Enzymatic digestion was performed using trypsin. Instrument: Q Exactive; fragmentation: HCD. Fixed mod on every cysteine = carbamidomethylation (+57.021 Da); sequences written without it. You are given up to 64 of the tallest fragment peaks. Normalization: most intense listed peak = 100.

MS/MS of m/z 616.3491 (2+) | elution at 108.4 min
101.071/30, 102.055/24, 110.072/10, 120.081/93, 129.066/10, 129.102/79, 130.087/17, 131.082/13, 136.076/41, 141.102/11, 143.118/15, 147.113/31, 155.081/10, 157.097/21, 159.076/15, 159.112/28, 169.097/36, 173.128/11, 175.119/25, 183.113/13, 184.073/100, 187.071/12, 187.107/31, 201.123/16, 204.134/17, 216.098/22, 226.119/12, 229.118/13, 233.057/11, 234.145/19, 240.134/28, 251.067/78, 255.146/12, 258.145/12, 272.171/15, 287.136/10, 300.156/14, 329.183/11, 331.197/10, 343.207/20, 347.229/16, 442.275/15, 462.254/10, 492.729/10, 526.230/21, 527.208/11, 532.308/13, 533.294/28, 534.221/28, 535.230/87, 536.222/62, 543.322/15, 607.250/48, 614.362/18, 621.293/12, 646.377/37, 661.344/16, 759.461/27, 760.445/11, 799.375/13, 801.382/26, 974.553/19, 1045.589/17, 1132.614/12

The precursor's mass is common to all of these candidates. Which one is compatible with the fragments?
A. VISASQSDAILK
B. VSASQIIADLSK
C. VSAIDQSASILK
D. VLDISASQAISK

It is B, VSASQIIADLSK. The counts of b and y ions that match are 3 for A, 12 for B, 6 for C and 4 for D.

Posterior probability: 0.99
Ion assignments: imm(Q) (101.071); y1-H2O+ (129.102); y1-NH3+ (130.087); y1+ (147.113); a2+ (159.112); b2-H2O+ (169.097); b2+ (187.107); y2+ (234.145); b3-H2O+ (240.134); b3+ (258.145); internal ASQ (287.136); internal IAD (300.156); internal SQI (329.183); y3+ (347.229); y4+ (462.254); y5+ (533.294); y6+ (646.377); y7+ (759.461); y9+ (974.553); y10+ (1045.589); y11+ (1132.614)